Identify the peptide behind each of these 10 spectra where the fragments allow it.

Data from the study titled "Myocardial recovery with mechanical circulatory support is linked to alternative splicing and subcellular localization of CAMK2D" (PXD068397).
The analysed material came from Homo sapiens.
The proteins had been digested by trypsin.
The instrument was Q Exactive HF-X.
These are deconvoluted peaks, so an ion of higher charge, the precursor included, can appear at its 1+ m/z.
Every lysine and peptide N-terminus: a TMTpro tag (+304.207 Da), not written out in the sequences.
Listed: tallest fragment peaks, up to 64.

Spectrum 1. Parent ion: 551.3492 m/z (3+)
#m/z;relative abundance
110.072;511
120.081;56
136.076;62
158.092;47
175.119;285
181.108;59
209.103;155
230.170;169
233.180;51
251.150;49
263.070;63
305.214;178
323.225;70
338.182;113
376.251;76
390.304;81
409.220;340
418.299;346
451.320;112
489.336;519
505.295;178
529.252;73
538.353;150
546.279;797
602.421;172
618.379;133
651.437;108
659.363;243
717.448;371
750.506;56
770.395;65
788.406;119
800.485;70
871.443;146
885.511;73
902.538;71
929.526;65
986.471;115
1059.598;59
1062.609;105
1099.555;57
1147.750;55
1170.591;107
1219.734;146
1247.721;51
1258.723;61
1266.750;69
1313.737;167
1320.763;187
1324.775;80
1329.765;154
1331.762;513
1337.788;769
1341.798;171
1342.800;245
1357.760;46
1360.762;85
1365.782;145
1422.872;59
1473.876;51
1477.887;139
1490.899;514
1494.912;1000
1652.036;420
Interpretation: AELQRVLSK
Reliability: 0.90
Runners-up: n/a
Modified residues: only the fixed ones
Bond coverage: 7 of 8
Precursor neutral mass: 1651.026 Da
Assignments: parent 1652.04; b2 505.30; tag ion 305.21; y2 538.35; b3 618.38; y1 451.32; y3 651.44; b1 376.25; b5-NH3 885.51; b5 902.54; y4 750.51; y7 1147.75

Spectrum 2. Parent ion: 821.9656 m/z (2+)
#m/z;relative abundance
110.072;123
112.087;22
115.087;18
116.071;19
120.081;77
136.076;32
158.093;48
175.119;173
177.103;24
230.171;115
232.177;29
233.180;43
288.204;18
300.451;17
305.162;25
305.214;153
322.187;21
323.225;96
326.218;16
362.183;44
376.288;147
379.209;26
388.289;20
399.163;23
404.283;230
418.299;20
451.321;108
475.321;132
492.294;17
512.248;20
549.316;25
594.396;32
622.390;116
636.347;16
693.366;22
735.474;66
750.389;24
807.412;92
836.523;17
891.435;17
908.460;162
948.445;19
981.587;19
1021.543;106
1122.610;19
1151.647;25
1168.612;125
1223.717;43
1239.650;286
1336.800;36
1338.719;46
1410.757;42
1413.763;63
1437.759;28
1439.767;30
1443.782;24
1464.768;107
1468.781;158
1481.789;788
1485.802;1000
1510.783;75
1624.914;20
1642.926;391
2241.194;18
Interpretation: VAFITGGGSGIGFR
Reliability: 0.99
Runners-up: n/a
Modified residues: only the fixed ones
Bond coverage: 13 of 13
Precursor neutral mass: 1641.917 Da
Assignments: parent 1642.93; y13 1239.65; b1 404.28; y1 175.12; y10 908.46; tag ion 305.21; a1 376.29; b2 475.32; y12 1168.61; b3 622.39; y11 1021.54; y9 807.41; Imm-F 120.08; b4 735.47; y1-NH3 158.09; y3-NH3 362.18; a3 594.40; y3 379.21; y2-NH3 305.16; b10 1151.65; y5 549.32; y8 750.39; Imm-R-NH3 112.09; y7 693.37; y2 322.19; b5 836.52; y4 492.29; y10-NH3 891.44; y6 636.35

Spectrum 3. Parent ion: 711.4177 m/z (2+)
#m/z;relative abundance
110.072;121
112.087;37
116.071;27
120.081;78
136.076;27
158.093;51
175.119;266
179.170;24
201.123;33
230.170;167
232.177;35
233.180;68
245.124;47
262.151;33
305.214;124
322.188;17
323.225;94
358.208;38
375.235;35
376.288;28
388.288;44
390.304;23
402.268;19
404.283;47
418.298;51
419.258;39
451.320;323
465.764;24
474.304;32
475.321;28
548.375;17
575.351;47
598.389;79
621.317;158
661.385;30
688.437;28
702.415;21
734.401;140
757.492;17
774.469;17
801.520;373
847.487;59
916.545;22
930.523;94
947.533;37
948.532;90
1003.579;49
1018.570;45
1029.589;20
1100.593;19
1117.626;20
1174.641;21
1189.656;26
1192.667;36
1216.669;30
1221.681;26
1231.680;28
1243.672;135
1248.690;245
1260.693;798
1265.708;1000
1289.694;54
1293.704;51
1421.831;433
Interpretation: NSDLLTVLSR
Reliability: 0.99
Runners-up: n/a
Modified residues: only the fixed ones
Bond coverage: 9 of 9
Precursor neutral mass: 1420.821 Da
Assignments: parent 1421.83; y7 801.52; y1 175.12; b3 621.32; b4 734.40; tag ion 305.21; b6-H2O 930.52; b6 948.53; b5 847.49; y1-NH3 158.09; y9 1003.58; y5 575.35; y2-NH3 245.12; b1 419.26; y3-NH3 358.21; Imm-R-NH3 112.09; y3 375.24; y2 262.15; y4 474.30; y6 688.44; y8 916.55; parent-H2O^2+ 702.42; b7-H2O 1029.59

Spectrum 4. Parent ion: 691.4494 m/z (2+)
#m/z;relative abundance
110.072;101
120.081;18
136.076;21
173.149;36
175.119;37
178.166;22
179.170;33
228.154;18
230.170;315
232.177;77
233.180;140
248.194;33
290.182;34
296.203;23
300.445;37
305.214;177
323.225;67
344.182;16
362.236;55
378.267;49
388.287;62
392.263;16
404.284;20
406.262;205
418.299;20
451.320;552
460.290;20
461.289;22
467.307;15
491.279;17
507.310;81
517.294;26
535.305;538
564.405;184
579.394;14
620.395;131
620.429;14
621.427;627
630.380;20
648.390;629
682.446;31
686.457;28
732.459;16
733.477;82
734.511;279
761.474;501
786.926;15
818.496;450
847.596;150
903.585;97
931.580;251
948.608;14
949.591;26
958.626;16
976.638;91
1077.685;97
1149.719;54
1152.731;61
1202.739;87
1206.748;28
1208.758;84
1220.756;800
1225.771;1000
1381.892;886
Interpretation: TELLGLK
Reliability: 0.99
Runners-up: n/a
Modified residues: only the fixed ones
Bond coverage: 6 of 6
Precursor neutral mass: 1380.884 Da
Assignments: parent 1381.89; b3 648.39; y3 621.43; y1 451.32; b2 535.31; b4 761.47; b5 818.50; y4 734.51; b6 931.58; b1 406.26; y2 564.41; tag ion 305.21; y5 847.60; a3 620.40; a6 903.59; y6 976.64; a4 733.48; a2 507.31; a1 378.27; parent-H2O^2+ 682.45; b2-H2O 517.29; b3-H2O 630.38; y6-H2O 958.63

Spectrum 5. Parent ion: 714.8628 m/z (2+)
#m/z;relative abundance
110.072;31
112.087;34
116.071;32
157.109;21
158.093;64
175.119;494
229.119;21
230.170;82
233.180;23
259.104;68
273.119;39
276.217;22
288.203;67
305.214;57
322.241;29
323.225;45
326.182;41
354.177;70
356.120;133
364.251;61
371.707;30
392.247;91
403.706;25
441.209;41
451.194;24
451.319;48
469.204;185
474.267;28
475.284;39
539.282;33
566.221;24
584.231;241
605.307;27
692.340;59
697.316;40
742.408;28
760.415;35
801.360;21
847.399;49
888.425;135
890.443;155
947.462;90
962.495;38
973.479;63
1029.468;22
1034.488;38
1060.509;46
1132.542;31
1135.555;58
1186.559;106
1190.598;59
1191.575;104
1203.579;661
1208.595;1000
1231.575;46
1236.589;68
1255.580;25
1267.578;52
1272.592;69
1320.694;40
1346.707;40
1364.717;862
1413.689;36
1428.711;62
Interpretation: SM[+15.9949]PTSMALDR
Reliability: 0.99
Runners-up: n/a
Modified residues: oxidation on M2
Bond coverage: 6 of 9
Precursor neutral mass: 1427.711 Da
Assignments: y1 175.12; y8 890.44; b1 392.25; b9-H2O 1236.59; y1-NH3 158.09; y9-CH4SO 973.48; parent 1428.71; a1 364.25; b9-CH4SO 1190.60; y6 692.34; tag ion 305.21; y2-NH3 273.12; b2-CH4SO 475.28; b7-CH4SO 962.50; b5-CH4SO 760.42; Imm-R-NH3 112.09; b2 539.28; y4 474.27; y5 605.31; y1-H2O 157.11

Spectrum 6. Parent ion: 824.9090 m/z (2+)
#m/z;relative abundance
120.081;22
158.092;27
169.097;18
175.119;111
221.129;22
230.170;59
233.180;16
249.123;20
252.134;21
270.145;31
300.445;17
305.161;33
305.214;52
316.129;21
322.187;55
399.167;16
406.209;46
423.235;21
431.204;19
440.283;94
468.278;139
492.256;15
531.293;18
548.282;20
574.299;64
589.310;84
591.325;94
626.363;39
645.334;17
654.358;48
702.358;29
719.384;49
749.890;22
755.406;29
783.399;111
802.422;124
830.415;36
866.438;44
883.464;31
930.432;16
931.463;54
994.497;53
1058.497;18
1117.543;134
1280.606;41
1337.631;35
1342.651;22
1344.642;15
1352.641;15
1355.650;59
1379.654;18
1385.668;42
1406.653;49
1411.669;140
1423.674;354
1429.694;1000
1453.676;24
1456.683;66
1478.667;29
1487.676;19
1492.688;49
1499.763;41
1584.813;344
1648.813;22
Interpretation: YWEM[+15.9949]QPATFR
Reliability: 0.99
Runners-up: n/a
Modified residues: oxidation on M4
Bond coverage: 8 of 9
Precursor neutral mass: 1647.803 Da
Assignments: b1 468.28; y9-CH4SO 1117.54; y7-CH4SO 802.42; y1 175.12; b3 783.40; a1 440.28; y5 591.33; b9-H2O 1456.68; y5-NH3 574.30; y2 322.19; y8-CH4SO 931.46; b5-CH4SO 994.50; tag ion 305.21; y6 719.38; b2 654.36; y3-NH3 406.21; b4-CH4SO 866.44; a2 626.36; y2-NH3 305.16; PAT internal 270.15; y6-NH3 702.36; a3 755.41; y1-NH3 158.09; Imm-F 120.08; parent 1648.81; y3 423.24; PAT-H2O internal 252.13; b5 1058.50; b4 930.43

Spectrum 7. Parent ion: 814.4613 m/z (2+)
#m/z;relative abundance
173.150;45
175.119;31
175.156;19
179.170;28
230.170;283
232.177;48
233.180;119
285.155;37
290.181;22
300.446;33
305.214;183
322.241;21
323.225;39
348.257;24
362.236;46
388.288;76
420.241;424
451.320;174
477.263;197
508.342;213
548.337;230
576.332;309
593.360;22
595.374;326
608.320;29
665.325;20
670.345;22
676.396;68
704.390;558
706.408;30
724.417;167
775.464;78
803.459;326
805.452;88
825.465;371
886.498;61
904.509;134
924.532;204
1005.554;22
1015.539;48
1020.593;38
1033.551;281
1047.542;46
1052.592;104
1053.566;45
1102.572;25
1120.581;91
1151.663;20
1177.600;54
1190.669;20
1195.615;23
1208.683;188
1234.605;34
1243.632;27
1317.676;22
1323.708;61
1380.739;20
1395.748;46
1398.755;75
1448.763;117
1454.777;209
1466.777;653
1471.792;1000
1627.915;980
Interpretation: DGVQVTESGK
Reliability: 0.99
Runners-up: n/a
Modified residues: only the fixed ones
Bond coverage: 9 of 9
Precursor neutral mass: 1626.908 Da
Assignments: parent 1627.92; b4 704.39; b1 420.24; y5 825.47; b5 803.46; y3 595.37; b3 576.33; b7 1033.55; a3 548.34; y2 508.34; y6 924.53; b2 477.26; y9 1208.68; tag ion 305.21; y1 451.32; y4 724.42; b6 904.51; y7 1052.59; b8 1120.58; parent-H2O^2+ 805.45; a5 775.46; a4 676.40; b6-H2O 886.50; b9 1177.60; b7-H2O 1015.54; GVQ internal 285.16; y4-H2O 706.41; b8-H2O 1102.57; a7 1005.55; y8 1151.66; y9-H2O 1190.67

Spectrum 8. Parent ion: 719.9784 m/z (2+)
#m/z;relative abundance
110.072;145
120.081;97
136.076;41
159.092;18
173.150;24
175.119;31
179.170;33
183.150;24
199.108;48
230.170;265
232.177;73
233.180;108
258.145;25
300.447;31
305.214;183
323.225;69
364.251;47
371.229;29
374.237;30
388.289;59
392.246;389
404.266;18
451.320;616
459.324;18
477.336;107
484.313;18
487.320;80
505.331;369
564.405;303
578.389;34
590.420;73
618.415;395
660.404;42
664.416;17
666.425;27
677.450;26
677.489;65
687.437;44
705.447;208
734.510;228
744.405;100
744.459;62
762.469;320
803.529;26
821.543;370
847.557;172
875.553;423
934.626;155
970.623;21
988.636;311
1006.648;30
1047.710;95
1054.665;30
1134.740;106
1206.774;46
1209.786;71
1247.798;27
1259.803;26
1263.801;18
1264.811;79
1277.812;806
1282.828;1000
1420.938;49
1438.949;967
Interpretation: SLLSGLLK
Reliability: 0.99
Runners-up: n/a
Modified residues: only the fixed ones
Bond coverage: 7 of 7
Precursor neutral mass: 1437.942 Da
Assignments: parent 1438.95; y1 451.32; b6 875.55; b3 618.42; b1 392.25; y5 821.54; b2 505.33; b5 762.47; b7 988.64; y2 564.41; y4 734.51; b4 705.45; tag ion 305.21; a6 847.56; y6 934.63; a2 477.34; y7 1047.71; b2-H2O 487.32; a3 590.42; y3 677.49; b5-H2O 744.46; a1 364.25; b4-H2O 687.44; LLSG internal 371.23; a4 677.45; y5-H2O 803.53; LSG internal 258.15; b7-H2O 970.62

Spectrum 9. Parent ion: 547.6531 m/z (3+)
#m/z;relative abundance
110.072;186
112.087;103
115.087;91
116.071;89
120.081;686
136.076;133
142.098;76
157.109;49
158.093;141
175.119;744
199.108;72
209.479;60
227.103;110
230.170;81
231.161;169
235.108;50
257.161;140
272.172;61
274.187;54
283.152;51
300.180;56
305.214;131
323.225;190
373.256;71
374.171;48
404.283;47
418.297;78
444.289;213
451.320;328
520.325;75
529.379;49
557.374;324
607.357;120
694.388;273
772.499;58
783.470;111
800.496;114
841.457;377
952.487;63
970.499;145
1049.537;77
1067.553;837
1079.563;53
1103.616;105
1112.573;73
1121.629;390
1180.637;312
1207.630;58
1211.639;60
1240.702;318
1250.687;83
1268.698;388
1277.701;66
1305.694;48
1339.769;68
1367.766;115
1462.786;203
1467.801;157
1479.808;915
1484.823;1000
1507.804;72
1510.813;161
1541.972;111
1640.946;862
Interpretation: RIPEFSSFVVR
Reliability: 0.99
Runners-up: n/a
Modified residues: only the fixed ones
Bond coverage: 10 of 10
Precursor neutral mass: 1639.937 Da
Assignments: parent 1640.95; y9 1067.55; y1 175.12; Imm-F 120.08; b7 1121.63; b8 1268.70; y7 841.46; b2-NH3 557.37; a8 1240.70; y10 1180.64; y6 694.39; b1^2+ 231.16; y8 970.50; y1-NH3 158.09; y2-NH3 257.16; tag ion 305.21; y5 607.36; b9 1367.77; b4 800.50; b4-NH3 783.47; PE internal 227.10; b7-H2O 1103.62; Imm-R-NH3 112.09; b8-H2O 1250.69; y9-H2O 1049.54; y4 520.33; PE-CO internal 199.11; y3 373.26; a9 1339.77; y8-H2O 952.49; a4 772.50; y2 274.19; FS internal 235.11; y1-H2O 157.11; PEF internal 374.17

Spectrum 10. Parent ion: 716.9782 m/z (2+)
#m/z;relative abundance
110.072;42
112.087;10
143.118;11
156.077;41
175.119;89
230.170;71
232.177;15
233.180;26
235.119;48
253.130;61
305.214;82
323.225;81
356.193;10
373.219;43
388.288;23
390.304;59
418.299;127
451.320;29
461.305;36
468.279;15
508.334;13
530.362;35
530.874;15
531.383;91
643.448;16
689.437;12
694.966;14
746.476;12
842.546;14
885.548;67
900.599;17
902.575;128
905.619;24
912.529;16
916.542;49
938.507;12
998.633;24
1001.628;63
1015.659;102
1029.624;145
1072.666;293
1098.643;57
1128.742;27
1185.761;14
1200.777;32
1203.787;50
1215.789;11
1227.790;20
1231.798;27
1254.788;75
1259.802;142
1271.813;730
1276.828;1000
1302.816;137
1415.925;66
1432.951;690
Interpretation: ILPKPTR
Reliability: 0.80
Runners-up: n/a
Precursor neutral mass: 1431.942 Da
Assignments: parent 1432.95; y5 902.58; b1 418.30; y6 1015.66; b2 531.38; y1 175.12; tag ion 305.21; y5-NH3 885.55; a1 390.30; y3 373.22; y6-NH3 998.63; b4^2+ 530.87; y6^2+ 508.33; y3-NH3 356.19; Imm-R-NH3 112.09